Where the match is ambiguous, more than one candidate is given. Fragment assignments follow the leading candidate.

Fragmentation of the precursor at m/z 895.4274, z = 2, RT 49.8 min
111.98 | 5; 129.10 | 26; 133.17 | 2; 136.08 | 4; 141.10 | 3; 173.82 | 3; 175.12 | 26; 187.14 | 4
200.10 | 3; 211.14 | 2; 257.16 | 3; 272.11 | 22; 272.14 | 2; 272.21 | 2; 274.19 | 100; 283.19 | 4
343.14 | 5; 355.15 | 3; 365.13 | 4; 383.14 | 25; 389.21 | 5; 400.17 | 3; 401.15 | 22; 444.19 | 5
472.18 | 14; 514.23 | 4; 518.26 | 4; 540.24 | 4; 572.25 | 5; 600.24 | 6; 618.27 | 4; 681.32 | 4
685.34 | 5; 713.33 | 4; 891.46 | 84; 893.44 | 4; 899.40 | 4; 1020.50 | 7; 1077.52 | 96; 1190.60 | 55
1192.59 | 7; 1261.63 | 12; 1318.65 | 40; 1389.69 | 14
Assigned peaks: y1 +R 175.12 | y2 +V 274.19 | y3 +D 389.21 | y4 +E 518.26 | y5 +Y 681.32 | y7 +PL 891.46 | y8 +E 1020.50 | y9 +G 1077.52 | y10 +L 1190.60 | y11 +A 1261.63 | y12 +G 1318.65 | y13 +A 1389.69 | b2 +C(pyrocam)K 272.11 | b3 +E 401.15 | b4 +A 472.18 | b6 +GA 600.24 | b7 +L 713.33 | b9 +GE 899.40 | y2-NH3 257.16 | b3-H2O 383.14 | a4 444.19 | a6 572.25 | int(AGA) 200.10 | int(PL) 211.14 | immonium Y 136.08
Possible sequences: {"C(pyrocam)KEAGALGEPLYEDVR": "75%"}

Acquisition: The sample: organism: Treponema pedis; material: cell pellet. Enzyme: trypsin. Mass spectrometer: Q Exactive.